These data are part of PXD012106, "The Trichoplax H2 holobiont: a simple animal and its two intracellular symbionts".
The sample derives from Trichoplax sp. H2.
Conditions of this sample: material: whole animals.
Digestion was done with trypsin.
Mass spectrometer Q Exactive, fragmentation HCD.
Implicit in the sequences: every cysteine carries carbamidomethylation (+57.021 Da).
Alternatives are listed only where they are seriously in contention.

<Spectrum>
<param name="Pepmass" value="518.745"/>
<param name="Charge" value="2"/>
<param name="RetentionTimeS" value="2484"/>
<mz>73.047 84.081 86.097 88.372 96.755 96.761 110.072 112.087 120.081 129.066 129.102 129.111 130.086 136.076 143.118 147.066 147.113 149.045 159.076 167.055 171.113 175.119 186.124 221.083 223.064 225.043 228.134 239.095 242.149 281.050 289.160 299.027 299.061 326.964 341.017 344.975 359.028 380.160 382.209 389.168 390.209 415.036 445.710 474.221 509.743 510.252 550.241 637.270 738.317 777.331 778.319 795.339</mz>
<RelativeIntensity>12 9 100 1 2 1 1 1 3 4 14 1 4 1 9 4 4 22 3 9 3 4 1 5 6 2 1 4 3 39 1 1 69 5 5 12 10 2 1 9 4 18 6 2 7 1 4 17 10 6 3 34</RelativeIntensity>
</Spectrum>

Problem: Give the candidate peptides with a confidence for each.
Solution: AGIGTSCTNR, firm, 99%

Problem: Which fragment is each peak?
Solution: L/I immonium = 86.10, R-17 immonium = 112.09, b(2) = 129.07, internal GI-28 = 143.12, internal GT = 159.08, internal GI = 171.11, y(1) = 175.12, internal GIG = 228.13, b(3) = 242.15, y(2) = 289.16, b(5)-18 = 382.21, y(7)-18^2 = 389.17, y(3) = 390.21, y(8)-18^2 = 445.71, y(9)-18^2 = 474.22, parent-18^2 = 509.74, y(4) = 550.24, y(5) = 637.27, y(6) = 738.32, y(7)-18 = 777.33, y(7)-17 = 778.32, y(7) = 795.34

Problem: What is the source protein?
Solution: Expressed protein (TRIADDRAFT_63779, B3RSU9, Trichoplax adhaerens), residues 242 to 251 (shared; other genes: 1).

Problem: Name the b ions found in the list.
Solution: b2 and b3.

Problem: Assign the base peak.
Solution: m/z 86.097 corresponds to L/I immonium, i.e. the immonium ion of leucine or isoleucine.

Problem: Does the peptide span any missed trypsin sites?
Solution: Count: 0.